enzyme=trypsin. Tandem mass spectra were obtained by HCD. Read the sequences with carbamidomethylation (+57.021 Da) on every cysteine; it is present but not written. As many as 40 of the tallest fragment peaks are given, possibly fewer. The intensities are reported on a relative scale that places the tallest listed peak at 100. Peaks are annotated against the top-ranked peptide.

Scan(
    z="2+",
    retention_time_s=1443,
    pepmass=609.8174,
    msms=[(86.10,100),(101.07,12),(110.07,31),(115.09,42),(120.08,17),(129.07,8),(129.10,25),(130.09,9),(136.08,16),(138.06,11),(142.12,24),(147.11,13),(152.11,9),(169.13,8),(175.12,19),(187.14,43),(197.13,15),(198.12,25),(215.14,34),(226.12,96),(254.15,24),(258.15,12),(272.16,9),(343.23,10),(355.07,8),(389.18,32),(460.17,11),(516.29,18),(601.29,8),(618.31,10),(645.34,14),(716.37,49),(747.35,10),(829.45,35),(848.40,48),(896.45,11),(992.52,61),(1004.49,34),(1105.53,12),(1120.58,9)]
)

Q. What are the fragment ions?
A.
147.11	y1 +K
618.31	y5
747.35	y6 +E
848.40	y7 +T
1004.49	y9 +GV
1105.53	y10 +T
215.14	b2 +LT
272.16	b3 +G
129.10	y1-H2O
130.09	y1-NH3
258.15	y2-H2O
197.13	b2-H2O
254.15	b3-H2O
187.14	a2
601.29	precursor-NH3++
460.17	internal-TEND
86.10	L/I immonium

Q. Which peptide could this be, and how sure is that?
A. LTGVTENDIEK, near certain, 99%

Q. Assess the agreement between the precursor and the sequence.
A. Against the calculated m/z of 609.8142, the error is +5.2 ppm.

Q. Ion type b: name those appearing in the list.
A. b2 and b3.

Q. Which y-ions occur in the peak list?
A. y1, y5, y6, y7, y9 and y10.

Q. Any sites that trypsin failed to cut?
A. No missed sites.